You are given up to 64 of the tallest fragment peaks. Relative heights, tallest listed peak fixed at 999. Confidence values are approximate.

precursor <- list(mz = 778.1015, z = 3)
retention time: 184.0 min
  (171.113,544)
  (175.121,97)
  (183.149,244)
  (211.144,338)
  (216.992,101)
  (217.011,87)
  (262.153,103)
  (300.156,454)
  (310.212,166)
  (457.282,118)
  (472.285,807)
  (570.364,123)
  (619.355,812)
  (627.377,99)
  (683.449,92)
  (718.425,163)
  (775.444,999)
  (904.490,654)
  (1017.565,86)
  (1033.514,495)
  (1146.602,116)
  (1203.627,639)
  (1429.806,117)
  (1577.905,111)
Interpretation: GLEFPIVFLIGLEEGVFPLSR (firm)
Modifications: none | Theoretical neutral mass: 2331.2879 Da | Precursor error: -2.2 ppm | Explained intensity: 94% | Backbone bonds with an ion: 13 of 20 | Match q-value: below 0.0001 | Taxon: Streptococcus mutans
Fragment annotation:
175.121 → y1
262.153 → y2
472.285 → y4
619.355 → y5
718.425 → y6
775.444 → y7
904.490 → y8
1033.514 → y9
1146.602 → y10
1203.627 → y11
1429.806 → y13
171.113 → b2
300.156 → b3
183.149 → internal PI-CO
211.144 → internal PI
310.212 → internal PIV
457.282 → internal FPIV
570.364 → internal PIVFL
683.449 → internal PIVFLI

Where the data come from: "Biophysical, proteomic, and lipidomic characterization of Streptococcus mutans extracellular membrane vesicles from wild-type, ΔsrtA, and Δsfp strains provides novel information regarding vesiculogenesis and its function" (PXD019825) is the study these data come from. The sample is from Streptococcus mutans serotype C. The sample: material: cytoplasmic membrane; medium: Terleckyj defined medium; genotype: srtA deletion. Digestion was done with trypsin. Tandem mass spectra were obtained on Q Exactive HF.